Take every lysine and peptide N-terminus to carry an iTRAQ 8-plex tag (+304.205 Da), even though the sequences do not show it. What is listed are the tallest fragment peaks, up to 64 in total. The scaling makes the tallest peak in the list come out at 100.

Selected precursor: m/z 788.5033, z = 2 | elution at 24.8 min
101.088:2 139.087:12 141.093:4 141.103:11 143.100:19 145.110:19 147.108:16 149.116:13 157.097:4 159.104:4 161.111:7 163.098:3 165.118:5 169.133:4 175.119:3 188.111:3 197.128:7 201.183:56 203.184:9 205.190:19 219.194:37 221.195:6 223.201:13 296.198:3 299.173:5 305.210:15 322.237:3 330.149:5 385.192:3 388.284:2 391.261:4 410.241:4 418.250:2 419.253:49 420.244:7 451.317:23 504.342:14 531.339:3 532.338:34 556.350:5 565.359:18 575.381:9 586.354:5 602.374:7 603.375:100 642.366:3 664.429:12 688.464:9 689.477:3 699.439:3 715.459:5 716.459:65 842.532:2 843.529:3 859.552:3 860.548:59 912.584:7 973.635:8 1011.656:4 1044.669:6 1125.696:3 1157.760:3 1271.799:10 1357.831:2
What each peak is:
internal PV-CO	169.133
internal PV	197.128
internal PVV	296.198
whole tag	305.210
a1+	391.261
internal PVVN	410.241
b1+	419.253
y1+	451.317
a2+	504.342
b2+	532.338
y2+	565.359
a3+	575.381
b3-NH3+	586.354
b3+	603.375
y3+	664.429
a4+	688.464
b4-NH3+	699.439
b4+	716.459
y5-NH3+	843.529
y5+	860.548
b6+	912.584
y6+	973.635
b7+	1011.656
y7+	1044.669
b8+	1125.696
y8+	1157.760
Sequences that fit:
#1 NLAIPVVNK: high
Modified residues: only the fixed ones | Elemental formula: C58[13C]14H126N18[15N]2O18 | Theoretical neutral mass: 1574.9969 Da | Intensity explained: 58% | Bond coverage: 7 of 8 | Measured neutral mass: 1574.992 Da

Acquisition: The sample was taken from Acanthochromis polyacanthus. Conditions of this sample: material: whole brain; time: juvenile, 5 weeks old; extract: protein, tryptic peptides, SCX fractionated; mixed channels: control and elevated CO2 (short-term, long-term, inter-generational) for sensitive and tolerant parental phenotypes. Protease for the digest: trypsin. Instrument = Q Exactive HF.